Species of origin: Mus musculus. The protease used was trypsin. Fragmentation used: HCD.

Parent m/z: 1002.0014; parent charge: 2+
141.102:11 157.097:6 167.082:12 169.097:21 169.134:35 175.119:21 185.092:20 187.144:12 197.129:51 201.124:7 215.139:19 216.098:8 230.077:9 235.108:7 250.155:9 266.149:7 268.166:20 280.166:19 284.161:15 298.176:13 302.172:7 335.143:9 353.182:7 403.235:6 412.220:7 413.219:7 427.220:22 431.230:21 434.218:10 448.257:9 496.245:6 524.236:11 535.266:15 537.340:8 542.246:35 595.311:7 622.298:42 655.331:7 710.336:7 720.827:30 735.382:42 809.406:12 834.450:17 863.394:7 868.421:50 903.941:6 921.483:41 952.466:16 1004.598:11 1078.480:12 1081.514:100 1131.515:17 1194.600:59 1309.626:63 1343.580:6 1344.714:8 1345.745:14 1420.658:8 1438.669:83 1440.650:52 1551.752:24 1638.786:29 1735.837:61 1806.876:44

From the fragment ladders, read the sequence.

The uncharged mass of the precursor at m/z 1002.0014 (2+) is 2001.988 Da.

y series, read from the C-terminus, starting from water plus a proton (19.018):
y1 175.119: +156.101 = R
y3 434.218: +259.099 = maybe C(+57.02) + V, or M + Q; order not shown
y4 535.266: +101.048 = T
y5 622.298: +87.032 = S
y6 735.382: +113.084 = L/I
y7 834.450: +99.068 = V
y8 921.483: +87.033 = S
y9 1081.514: +160.031 = C(+57.02)
y10 1194.600: +113.086 = L/I
y11 1309.626: +115.026 = D
y12 1438.669: +129.043 = E
y13 1551.752: +113.083 = L/I
y14 1638.786: +87.034 = S
y15 1735.837: +97.051 = P
y16 1806.876: +71.039 = A
Delta (MH+ - last y): 196.12 = maybe P + V; order not shown

b ladder from the N-terminus, baseline proton = 1.007:
b2 197.129: +196.122 = maybe P + V; order not shown
b3 268.166: +71.037 = A
b? 809.406: +541.240 = residues left unassigned

That gives {196.122}APSLEDLC(+57.02)SVLST{259.099}R; these steps do not settle the rest. Read L as L or I.

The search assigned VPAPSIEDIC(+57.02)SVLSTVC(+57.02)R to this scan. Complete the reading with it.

VP accounts for the 196.122 gap (calc. 196.121).
VC(+57.02) accounts for the 259.099 gap (calc. 259.099).
Its calculated mass is 2001.986 Da, and the precursor gives 2001.988.

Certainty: 99%
Peak identities:
141.102,internal-PA-CO
157.097,internal-PS-CO
167.082,internal-PS-H2O
169.097,internal-PA
169.134,a2
175.119,y1
185.092,internal-PS
197.129,b2
201.124,internal-SI
250.155,b3-H2O
266.149,internal-PAP
268.166,b3
280.166,internal-PSI-H2O
284.161,internal-LST-H2O
298.176,internal-PSI
302.172,internal-LST
353.182,internal-PAPS
427.220,internal-PSIE
434.218,y3
535.266,y4
542.246,internal-PSIED
595.311,internal-PAPSIE
622.298,y5
655.331,internal-PSIEDI
735.382,y6
809.406,b8
834.450,y7
868.421,y15 2+
903.941,y16 2+
921.483,y8
952.466,y17 2+
1081.514,y9
1194.600,y10
1309.626,y11
1420.658,y12-H2O
1438.669,y12
1551.752,y13
1638.786,y14
1735.837,y15
1806.876,y16